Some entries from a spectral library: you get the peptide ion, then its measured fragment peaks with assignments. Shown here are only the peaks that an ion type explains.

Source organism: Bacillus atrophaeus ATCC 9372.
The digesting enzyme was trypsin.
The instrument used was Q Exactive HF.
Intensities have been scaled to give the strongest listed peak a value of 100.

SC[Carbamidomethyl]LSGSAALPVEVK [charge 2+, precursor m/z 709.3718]
129.102	18	y1-H2O
130.086	6	y1-NH3
147.113	8	y1
169.134	4	internal PV-CO
197.129	5	internal PV
201.123	11	internal LS
220.075	14	a2
246.180	9	y2
248.069	97	b2
326.172	14	internal PVE
343.145	4	b3-H2O
357.211	6	y3-H2O
361.153	18	b3
375.223	9	y3
425.237	12	internal PVEV
448.185	6	b4
553.337	4	y5-H2O
571.343	100	y5
684.430	19	y6
755.466	22	y7
826.503	18	y8
913.531	18	y9
970.554	32	y10
1039.571	5	y11-H2O
1057.586	64	y11
1170.668	31	y12
Est. probability: 0.99

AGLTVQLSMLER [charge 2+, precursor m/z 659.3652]
101.071	10	a2
102.055	9	imm E
173.128	13	internal TV-CO
175.119	35	y1
197.128	17	internal LT-H2O
201.123	39	internal TV
215.139	22	internal LT
228.134	27	internal VQ
242.149	15	b3
325.185	24	b4-H2O
343.196	16	b4
424.254	21	b5-H2O
548.291	12	y4
635.318	39	y5
748.401	46	y6
859.425	20	y7-NH3
876.462	100	y7
975.521	40	y8
1076.575	31	y9
Est. probability: 0.99